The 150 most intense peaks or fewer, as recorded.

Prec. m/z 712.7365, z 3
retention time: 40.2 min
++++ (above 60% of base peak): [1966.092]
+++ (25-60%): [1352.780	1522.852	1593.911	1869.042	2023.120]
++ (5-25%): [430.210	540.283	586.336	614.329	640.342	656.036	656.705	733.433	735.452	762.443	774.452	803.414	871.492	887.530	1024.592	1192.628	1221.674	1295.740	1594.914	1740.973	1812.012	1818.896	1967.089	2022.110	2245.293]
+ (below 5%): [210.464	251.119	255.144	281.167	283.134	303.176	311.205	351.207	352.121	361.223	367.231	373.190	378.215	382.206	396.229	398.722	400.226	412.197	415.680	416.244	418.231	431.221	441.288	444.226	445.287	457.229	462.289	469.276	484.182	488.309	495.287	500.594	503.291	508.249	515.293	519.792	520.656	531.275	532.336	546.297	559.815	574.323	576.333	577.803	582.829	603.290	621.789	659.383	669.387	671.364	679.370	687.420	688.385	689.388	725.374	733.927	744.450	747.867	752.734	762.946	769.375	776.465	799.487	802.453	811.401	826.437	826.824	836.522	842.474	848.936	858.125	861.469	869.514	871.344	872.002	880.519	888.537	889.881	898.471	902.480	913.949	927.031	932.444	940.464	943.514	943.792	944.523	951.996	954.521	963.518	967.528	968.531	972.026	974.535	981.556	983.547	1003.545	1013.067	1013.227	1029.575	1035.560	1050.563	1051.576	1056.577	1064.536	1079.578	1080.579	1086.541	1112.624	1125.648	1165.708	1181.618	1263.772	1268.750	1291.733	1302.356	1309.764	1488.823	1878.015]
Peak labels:
ion	m/z
y(2)+	303.176
int. PGAF	373.190
b(5)-H2O+	378.215
b(5)+	396.229
int. PGAFA	444.226
y(4)+	503.291
y(5)+	574.323
a(7)+	586.336
b(7)+	614.329
y(20)+++	656.036
b(8)+	671.364
y(6)+	687.420
y(14)++	733.433
y(7)+	774.452
y(8)-H2O+	869.514
y(8)+	887.530
y(8)+ isotope	888.537
b(11)+	898.471
y(20)-H2O++	974.535
b(21)++	981.556
y(20)++	983.547
y(21)-NH3++	1003.545
y(9)+	1024.592
b(13)+	1112.624
y(10)+	1125.648
y(11)-NH3+	1221.674
y(12)+	1295.740
y(13)+	1352.780
y(15)+	1522.852
y(16)+	1593.911
y(16)+ isotope	1594.914
y(17)+	1740.973
y(18)+	1812.012
y(19)+	1869.042
y(20)+	1966.092
y(20)+ isotope	1967.089
y(21)+	2023.120
Matches:
#1 IGPGAFAGLGGLTHLSLASLQR (0.99)
Calculated monoisotopic mass: 2135.1851 Da; Mass error: +1.2 ppm; Backbone bonds with an ion: 20 of 21; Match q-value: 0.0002; Organism: Homo sapiens; Observed mass: 2135.188 Da; Stretches of unproven order: S19-L20

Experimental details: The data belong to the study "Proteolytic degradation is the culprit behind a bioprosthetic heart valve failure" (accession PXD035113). Species of origin: Homo sapiens. The protease used was trypsin. Note that the instrument was maXis.